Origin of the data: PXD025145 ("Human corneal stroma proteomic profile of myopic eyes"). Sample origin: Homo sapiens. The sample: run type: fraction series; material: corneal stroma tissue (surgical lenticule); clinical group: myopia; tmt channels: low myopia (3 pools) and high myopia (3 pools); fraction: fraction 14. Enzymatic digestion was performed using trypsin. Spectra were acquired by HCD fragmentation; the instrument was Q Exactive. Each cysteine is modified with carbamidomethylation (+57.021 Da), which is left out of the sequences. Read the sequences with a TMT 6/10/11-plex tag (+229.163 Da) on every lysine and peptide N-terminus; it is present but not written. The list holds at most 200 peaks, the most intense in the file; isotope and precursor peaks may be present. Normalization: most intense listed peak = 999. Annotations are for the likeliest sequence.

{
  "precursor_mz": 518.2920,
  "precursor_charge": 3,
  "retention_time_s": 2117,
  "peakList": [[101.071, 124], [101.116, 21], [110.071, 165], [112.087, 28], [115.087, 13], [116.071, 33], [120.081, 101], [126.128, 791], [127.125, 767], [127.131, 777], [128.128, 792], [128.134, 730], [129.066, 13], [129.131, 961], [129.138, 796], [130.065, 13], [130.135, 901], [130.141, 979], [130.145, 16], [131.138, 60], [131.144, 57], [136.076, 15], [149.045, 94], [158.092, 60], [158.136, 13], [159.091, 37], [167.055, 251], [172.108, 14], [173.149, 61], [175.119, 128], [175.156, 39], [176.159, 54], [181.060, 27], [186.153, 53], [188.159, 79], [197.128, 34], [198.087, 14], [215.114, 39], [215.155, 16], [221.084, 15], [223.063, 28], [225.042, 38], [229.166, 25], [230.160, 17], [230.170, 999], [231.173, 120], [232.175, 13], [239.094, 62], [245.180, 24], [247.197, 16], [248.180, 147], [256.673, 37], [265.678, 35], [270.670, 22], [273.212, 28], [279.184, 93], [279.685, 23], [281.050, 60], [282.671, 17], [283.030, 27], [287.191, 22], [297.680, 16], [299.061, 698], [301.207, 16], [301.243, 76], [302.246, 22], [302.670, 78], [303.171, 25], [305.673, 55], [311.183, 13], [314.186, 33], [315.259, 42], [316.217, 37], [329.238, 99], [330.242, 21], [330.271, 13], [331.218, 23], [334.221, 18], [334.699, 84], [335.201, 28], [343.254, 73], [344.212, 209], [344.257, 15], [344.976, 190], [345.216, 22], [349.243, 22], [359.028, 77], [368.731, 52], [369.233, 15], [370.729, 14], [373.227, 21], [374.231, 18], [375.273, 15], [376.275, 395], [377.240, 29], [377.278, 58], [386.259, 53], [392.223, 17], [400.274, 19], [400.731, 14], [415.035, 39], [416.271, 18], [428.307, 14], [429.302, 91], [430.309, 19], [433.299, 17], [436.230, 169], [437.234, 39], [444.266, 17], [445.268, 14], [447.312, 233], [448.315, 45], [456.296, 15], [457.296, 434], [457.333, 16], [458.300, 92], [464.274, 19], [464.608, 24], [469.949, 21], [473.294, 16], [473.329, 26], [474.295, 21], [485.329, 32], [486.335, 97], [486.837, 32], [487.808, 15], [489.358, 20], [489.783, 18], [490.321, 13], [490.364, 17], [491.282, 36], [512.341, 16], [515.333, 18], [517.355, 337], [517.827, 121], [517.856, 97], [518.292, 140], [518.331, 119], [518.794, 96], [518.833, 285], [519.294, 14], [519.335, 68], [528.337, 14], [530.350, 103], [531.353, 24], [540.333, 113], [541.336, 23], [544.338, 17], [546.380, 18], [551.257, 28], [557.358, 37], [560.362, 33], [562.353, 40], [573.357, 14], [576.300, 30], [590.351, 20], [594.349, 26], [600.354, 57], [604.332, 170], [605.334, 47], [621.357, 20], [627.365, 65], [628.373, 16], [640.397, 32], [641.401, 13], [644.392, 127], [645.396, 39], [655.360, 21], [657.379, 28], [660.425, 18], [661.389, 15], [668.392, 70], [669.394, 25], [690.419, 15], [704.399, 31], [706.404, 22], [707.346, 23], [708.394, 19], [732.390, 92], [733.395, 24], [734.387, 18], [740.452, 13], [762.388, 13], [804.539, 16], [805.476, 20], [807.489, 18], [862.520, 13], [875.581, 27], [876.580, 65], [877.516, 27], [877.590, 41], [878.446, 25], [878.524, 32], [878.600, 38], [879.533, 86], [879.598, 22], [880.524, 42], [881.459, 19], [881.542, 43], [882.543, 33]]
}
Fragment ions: immonium Q 101.07 | tag reporter 126.13 | tag reporter 127.13 | tag reporter 127.13 | tag reporter 128.13 | tag reporter 128.13 | tag reporter 129.13 | tag reporter 129.14 | tag reporter 130.14 | tag reporter 130.14 | tag reporter 130.15 | tag reporter 131.14 | tag reporter 131.14 | intact tag 230.17 | intact tag M+1 231.17 | intact tag M+2 232.18 | y3-CH4SO++ 265.68 | y3++ 297.68 | a1 316.22 | b1 344.21 | b1 M+1 345.22 | y1 376.28 | y1 M+1 377.28 | a2 429.30 | a2 M+1 430.31 | y2 447.31 | y2 M+1 448.32 | b2 457.30 | b2 M+1 458.30 | parent+++ 518.29 | y3-CH4SO 530.35 | y3-CH4SO M+1 531.35 | b3-CH4SO 540.33 | b3-CH4SO M+1 541.34 | y3 594.35 | b3 604.33 | b3 M+1 605.33 | y4-CH4SO 644.39 | y4-CH4SO M+1 645.40 | b4-CH4SO 668.39 | b4-CH4SO M+1 669.39 | a4 704.40 | y4 708.39 | b4 732.39 | b4 M+1 733.40
Top candidate: NLM(+15.99)QLNM(+15.99)AK [almost certain, 99%]
PTMs: oxidation on M3 and oxidation on M7
Formula: C60[13C]8H119N15[15N]2O19S2
Monoisotopic mass: 1551.8519 Da
Intensity explained: 62%
Precursor neutral mass: 1551.854 Da
Residues whose order the peaks leave open: none